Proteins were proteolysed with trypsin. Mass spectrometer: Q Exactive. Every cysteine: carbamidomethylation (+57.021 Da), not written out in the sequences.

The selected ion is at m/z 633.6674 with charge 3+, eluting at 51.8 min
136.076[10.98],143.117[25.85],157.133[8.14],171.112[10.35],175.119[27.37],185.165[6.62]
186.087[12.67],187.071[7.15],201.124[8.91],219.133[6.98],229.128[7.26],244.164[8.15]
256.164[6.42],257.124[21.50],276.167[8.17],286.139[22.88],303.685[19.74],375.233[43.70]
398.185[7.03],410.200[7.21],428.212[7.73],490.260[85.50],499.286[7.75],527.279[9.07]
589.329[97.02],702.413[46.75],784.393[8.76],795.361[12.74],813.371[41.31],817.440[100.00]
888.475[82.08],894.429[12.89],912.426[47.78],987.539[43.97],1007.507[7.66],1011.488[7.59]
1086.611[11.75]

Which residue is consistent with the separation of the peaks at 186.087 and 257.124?
Difference 71.037, in line with alanine (A) (residue mass 71.037).

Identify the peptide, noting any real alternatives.
GAGAEPTASAVVADLVDVTR 0.99

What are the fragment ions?
817.440 y(7) | 589.329 y(5) | 490.260 y(4) | 888.475 y(8) | 702.413 y(6) | 987.539 y(9) | 375.233 y(3) | 813.371 b(10) | 175.119 y(1) | 143.117 AV-CO internal | 286.139 VAD internal | 257.124 b(4) | 894.429 b(11)-H2O | 795.361 b(10)-H2O | 186.087 b(3) | 1086.611 y(10) | 171.112 AV internal | 527.279 PTASAV internal | 201.124 VT internal | 276.167 y(2) | 428.212 PTASA internal | 229.128 a(4) | 187.071 AD internal

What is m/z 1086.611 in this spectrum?
Assignment for m/z 1086.611: y(10), i.e. the last 10 residues (VVADLVDVTR), charge 1+.

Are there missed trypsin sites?
No missed cleavages.